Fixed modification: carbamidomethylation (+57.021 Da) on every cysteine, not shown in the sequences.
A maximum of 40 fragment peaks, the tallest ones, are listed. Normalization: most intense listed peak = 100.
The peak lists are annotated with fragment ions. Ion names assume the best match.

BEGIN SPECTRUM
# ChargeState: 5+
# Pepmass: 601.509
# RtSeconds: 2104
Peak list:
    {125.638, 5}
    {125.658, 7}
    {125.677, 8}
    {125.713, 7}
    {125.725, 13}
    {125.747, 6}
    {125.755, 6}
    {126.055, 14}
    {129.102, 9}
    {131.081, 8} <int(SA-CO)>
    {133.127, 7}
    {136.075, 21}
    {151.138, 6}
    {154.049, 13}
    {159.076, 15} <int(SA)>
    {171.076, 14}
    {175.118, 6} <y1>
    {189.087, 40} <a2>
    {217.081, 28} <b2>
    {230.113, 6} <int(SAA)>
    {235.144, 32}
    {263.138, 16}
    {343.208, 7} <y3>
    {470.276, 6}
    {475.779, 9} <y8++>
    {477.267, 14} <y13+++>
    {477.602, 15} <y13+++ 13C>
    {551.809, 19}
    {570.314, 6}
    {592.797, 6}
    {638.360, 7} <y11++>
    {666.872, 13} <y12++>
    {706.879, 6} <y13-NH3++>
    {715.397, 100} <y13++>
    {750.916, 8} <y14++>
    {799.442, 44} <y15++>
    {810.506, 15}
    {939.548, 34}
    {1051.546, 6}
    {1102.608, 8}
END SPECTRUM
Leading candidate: SESAASSTGKEDKQPAPGPVEKPPREPAR - good, 90%
Formula: C126H207N39O46 | Bond coverage: 9 of 28 | From protein: Telomeric repeat-binding factor 2 (TERF2, Q15554) | Species: Homo sapiens | Neutral mass: 3002.509 Da | Residues whose order the peaks leave open: S1-E2, S3-Q14, P19-E21, K22-E26, P27-A28

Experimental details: Source species: Homo sapiens. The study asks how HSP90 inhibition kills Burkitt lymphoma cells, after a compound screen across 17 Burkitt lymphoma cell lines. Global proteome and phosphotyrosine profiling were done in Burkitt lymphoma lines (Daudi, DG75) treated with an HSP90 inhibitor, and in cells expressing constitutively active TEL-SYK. Experimental condition: material: Burkitt lymphoma cells; extract: whole proteome; method: Q Exactive LC-MS/MS. Proteins were digested with trypsin. The fragmentation method was HCD.